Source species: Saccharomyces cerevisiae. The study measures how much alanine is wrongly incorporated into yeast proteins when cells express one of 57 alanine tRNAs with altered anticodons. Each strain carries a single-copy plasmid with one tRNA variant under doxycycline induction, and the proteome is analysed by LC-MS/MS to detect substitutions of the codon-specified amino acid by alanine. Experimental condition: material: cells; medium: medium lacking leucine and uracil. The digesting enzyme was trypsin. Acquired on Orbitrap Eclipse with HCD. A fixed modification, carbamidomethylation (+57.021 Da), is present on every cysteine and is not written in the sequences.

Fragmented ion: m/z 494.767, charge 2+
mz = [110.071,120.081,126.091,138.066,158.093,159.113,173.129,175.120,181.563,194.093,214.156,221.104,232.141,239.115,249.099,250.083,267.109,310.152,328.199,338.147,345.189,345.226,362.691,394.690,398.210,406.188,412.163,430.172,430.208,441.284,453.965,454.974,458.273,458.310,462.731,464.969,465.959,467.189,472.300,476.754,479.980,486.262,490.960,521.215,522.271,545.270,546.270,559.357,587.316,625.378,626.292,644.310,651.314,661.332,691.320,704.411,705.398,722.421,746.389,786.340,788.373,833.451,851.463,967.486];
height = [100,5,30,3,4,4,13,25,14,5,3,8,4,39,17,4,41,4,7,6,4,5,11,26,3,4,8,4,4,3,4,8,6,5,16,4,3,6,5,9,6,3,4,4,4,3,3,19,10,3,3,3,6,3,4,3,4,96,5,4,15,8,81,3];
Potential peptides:
1. HEYTLK(+42.01)R | 0.99
Protein: Aromatic/aminoadipate aminotransferase 1 (ARO8, P53090)
Protein positions: 366-372
Protein's organism: Saccharomyces cerevisiae
Measured neutral mass: 987.519 Da
Stretches of unproven order: none
Matched peaks:
mz,ion
175.120,y1
345.226,y2
458.310,y3
559.357,y4
722.421,y5
851.463,y6
267.109,b2
430.172,b3
644.310,b5
158.093,y1-17
328.199,y2-17
441.284,y3-17
704.411,y5-18
705.398,y5-17
833.451,y6-18
249.099,b2-18
412.163,b3-18
626.292,b5-18
239.115,a2
110.071,Imm-H
126.091,Imm-K(ac)-17